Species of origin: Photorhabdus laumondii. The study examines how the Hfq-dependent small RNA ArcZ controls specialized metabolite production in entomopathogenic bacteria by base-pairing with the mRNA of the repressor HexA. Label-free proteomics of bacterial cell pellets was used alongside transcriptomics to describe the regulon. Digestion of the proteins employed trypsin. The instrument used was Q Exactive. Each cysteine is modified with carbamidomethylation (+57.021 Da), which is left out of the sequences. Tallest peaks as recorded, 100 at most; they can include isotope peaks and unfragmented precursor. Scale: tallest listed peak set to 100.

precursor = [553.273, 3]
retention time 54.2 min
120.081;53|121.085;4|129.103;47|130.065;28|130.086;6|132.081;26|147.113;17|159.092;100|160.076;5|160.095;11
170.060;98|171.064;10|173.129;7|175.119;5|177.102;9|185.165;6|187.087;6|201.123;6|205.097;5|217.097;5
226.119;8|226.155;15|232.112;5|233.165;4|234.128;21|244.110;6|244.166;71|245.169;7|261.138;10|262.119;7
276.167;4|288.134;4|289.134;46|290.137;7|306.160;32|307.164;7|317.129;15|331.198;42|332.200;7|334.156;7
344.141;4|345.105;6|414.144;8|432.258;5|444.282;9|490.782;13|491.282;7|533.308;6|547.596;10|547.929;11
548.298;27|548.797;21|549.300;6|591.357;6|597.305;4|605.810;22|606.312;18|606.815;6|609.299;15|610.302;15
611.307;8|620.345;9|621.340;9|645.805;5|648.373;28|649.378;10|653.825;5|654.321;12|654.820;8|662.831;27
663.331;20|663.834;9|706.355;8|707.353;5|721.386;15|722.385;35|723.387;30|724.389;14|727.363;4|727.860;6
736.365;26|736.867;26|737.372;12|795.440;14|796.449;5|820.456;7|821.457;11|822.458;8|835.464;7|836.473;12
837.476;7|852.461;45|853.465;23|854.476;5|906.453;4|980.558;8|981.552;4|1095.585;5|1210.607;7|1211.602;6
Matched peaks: y1 (147.113), y2 (244.166), y3 (331.198), y4 (444.282), y6 (648.373), y7 (795.440), y8 (852.461), y9 (980.558), y9(2+) (490.782), y10 (1095.585), y10(2+) (548.298), y11 (1210.607), y11(2+) (605.810), y12(2+) (662.831), y13(2+) (736.365), b2 (334.156), y1-H2O (129.103), y1-NH3 (130.086), y2-H2O (226.155), y12-H2O(2+) (653.825), y12-NH3(2+) (654.321), y13-H2O(2+) (727.363), a2 (306.160), p-NH3(3+) (547.596), IS-CO internal (173.129), GF-CO internal (177.102), IS internal (201.123), GF internal (205.097), FN-CO internal (234.128), FN internal (262.119), NN[+0.9840]D internal (345.105), Imm-F (120.081), Imm-W (159.092), Imm-F 13C (121.085), Imm-W 13C (160.095), y2 13C (245.169), a2 13C (307.164), y3 13C (332.200), y9(2+) 13C (491.282), p-NH3(3+) 13C (547.929), y10(2+) 13C (548.797), y10(2+) 13C2 (549.300), y11(2+) 13C (606.312), y11(2+) 13C2 (606.815), y6 13C (649.378), y12-NH3(2+) 13C (654.820), y12(2+) 13C (663.331), y12(2+) 13C2 (663.834), y13-H2O(2+) 13C (727.860), y13(2+) 13C (736.867), y13(2+) 13C2 (737.372), y7 13C (796.449), y8 13C (853.465), y8 13C2 (854.476), y9 13C (981.552), y11 13C (1211.602)
Peptide: WFNN[+0.9840]DKGFGFISPK (0.98)
Molecular formula: C80H108N18O21; Calculated mass: 1656.7936 Da; Explained intensity: 63%; Protein: RNA chaperone/antiterminator CspA (cspA, A0A6L9JL21); Location: 11-24; Taxon: Photorhabdus laumondii; Residues the ladder does not order: G9-F10